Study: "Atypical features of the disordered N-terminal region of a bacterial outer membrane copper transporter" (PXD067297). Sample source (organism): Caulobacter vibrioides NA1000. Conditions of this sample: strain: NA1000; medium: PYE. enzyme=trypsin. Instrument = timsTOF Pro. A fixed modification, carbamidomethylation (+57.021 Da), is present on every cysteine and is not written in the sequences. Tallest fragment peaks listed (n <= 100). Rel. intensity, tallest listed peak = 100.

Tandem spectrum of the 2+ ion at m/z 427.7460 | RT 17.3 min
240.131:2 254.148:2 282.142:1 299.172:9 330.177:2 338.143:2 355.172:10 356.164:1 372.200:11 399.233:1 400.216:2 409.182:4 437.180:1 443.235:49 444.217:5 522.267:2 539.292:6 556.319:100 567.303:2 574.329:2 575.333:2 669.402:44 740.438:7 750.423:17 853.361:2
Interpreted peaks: 282.14 = b3-NH3, 299.17 = b3, 355.17 = y3-NH3, 372.20 = y3, 443.24 = y4, 539.29 = y5-NH3, 556.32 = y5, 669.40 = y6, 740.44 = y7
Shortlist: {"NAILANT(-h2o)R": "85%", "anything else": "15%"}
PTMs: dehydration on T7
Chemical formula: C36H63N13O11
Monoisotopic mass: 853.4770 Da
Error: +0.5 ppm
Explained intensity: 83%
Bonds covered: 5 of 7
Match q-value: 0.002
Source protein: TonB-dependent outer membrane receptor ChvT (chvT, A0A0H3CCA6)
Location: 443-450
Neutral mass: 853.477 Da
Residues whose order the peaks leave open: N6-R8